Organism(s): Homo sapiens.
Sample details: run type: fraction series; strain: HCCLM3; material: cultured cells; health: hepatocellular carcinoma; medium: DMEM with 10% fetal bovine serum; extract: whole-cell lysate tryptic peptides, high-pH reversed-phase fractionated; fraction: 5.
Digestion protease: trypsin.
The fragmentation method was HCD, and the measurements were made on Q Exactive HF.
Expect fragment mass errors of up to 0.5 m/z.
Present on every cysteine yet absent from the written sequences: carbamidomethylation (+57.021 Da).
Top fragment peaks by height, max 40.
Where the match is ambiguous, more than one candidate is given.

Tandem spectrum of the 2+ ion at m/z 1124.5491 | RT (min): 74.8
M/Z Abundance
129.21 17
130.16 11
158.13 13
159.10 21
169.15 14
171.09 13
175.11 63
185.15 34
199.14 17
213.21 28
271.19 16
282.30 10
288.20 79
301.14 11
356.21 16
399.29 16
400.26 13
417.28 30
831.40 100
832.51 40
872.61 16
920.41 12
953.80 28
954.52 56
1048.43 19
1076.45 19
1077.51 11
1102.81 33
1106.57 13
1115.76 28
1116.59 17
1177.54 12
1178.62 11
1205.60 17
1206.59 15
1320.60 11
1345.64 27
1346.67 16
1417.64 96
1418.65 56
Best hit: LVEGLQGQTWAPDWVEELR with a sodium ion in place of a proton (+21.982 Da) (unlocalised) (0.40)
Precursor neutral mass: 2247.084 Da
Peak assignments:
| m/z | ion |
|---|---|
| 175.11 | y1+ |
| 288.20 | y2+ |
| 417.28 | y3+ |
| 831.40 | y6+ |
| 213.21 | b2+ |
| 1205.60 | b11+ |
| 1417.64 | b13+ |
| 158.13 | y1-NH3+ |
| 271.19 | y2-NH3+ |
| 399.29 | y3-H2O+ |
| 185.15 | a2+ |
| 1106.57 | a10+ |
| 1115.76 | prec-H2O++ |
| 159.10 | imm W |
| 832.51 | y6+ isotope |
| 1206.59 | b11+ isotope |
| 1418.65 | b13+ isotope |